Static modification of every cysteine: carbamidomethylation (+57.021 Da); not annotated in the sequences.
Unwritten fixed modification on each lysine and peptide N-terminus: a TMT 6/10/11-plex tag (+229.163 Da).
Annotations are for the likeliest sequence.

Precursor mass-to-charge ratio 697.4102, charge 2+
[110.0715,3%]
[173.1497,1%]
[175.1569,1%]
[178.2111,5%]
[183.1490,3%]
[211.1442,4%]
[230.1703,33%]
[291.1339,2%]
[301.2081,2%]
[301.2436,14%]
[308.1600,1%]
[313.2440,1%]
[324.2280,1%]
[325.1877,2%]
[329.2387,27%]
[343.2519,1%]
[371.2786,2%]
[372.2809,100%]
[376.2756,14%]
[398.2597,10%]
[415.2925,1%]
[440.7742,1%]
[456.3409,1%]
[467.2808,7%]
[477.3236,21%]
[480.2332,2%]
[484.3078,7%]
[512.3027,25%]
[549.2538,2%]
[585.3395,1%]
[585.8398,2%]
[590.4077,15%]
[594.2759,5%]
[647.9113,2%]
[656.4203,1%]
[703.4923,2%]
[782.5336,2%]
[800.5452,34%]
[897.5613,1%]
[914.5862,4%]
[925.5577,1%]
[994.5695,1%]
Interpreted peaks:
mz,ion
230.1703,whole tag
301.2081,b_1
376.2756,y_1
477.3236,y_2
590.4077,y_3
Ranking: {"AIGM[Oxidation]ADLTK": "90%"}
Elemental formula: C55[13C]8H110N12[15N]2O18S; Monoisotopic mass: 1392.8052 Da; Matched intensity: 23%; Backbone bonds with an ion: 4 of 8; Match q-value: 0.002; From protein: Phosphatidate phosphatase LPIN3 (Lpin3, Q99PI4); Position in protein: 689-697

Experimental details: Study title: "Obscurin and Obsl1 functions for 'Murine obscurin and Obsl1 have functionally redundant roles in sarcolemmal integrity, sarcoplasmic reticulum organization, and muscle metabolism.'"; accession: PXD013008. organism=Mus musculus. The study asks what unique and redundant roles obscurin and its homolog Obsl1 play in skeletal muscle, using obscurin knockout, muscle-specific Obsl1 knockout and double knockout mice. Tibialis anterior and soleus muscle proteomes were compared between control and knockout genotypes using isobaric labelling with all genotypes multiplexed in one set per muscle. Protease used: trypsin. Setup: LTQ Orbitrap Elite, HCD.